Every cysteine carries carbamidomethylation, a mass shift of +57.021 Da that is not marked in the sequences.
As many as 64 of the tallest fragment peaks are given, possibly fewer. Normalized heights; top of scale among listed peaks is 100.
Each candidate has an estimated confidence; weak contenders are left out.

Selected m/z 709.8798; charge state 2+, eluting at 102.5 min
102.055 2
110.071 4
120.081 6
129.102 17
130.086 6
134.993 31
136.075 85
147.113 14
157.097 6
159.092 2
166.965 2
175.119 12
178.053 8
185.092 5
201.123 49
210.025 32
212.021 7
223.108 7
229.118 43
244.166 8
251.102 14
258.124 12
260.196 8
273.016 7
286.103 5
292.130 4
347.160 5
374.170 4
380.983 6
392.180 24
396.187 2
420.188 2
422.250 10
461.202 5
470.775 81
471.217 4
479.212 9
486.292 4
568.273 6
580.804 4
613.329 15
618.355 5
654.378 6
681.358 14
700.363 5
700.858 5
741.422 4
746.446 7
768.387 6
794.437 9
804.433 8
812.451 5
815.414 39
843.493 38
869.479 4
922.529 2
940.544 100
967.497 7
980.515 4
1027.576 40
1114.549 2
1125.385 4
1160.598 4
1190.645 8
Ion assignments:
mz,ion
129.102,y1-H2O
130.086,y1-NH3
136.075,Imm-Y
147.113,y1
157.097,int. SP-CO
185.092,int. SP
201.123,a2
223.108,int. YS-CO
229.118,b2
251.102,int. YS
260.196,y2
374.170,b3-H2O
392.180,b3
396.187,int. PPSN
422.250,y8++
461.202,b4-H2O
470.775,y9++
471.217,int. PSNTA
479.212,b4
568.273,int. PPSNTA
746.446,y7
843.493,y8
922.529,y9-H2O
940.544,y9
1027.576,y10
1190.645,y11
Peptide: DLYSPPSNTAILK
Confidence: 0.99
Other possibilities: nothing close
Mods: none
Chemical formula: C64H103N15O21
Calculated monoisotopic mass: 1417.7453 Da
Mass error: -0.2 ppm
Share of listed intensity explained: 66%
Protein match: Terribly reduced optic lobes, isoform BD (trol, A0ACD4DAU3)
Protein's organism: Drosophila melanogaster
Neutral mass: 1417.745 Da

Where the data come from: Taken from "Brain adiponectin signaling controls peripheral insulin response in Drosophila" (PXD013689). Source organism: Drosophila melanogaster. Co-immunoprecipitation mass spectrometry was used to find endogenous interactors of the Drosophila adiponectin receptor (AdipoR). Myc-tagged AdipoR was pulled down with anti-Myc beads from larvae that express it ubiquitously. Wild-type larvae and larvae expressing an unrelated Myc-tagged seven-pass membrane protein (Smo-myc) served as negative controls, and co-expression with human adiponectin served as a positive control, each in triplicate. Anti-Myc µMACS immunoprecipitation from whole larval lysate, SDS elution, trypsin digestion, nanoLC-MS/MS on EASY-nLC 1000 with Q Exactive Plus; Mascot/Proline identification, spectral-count quantification with an edgeR negative-binomial test. Conditions of this sample: material: whole larvae lysate; extract: anti-Myc immunoprecipitation. The digest was prepared with trypsin.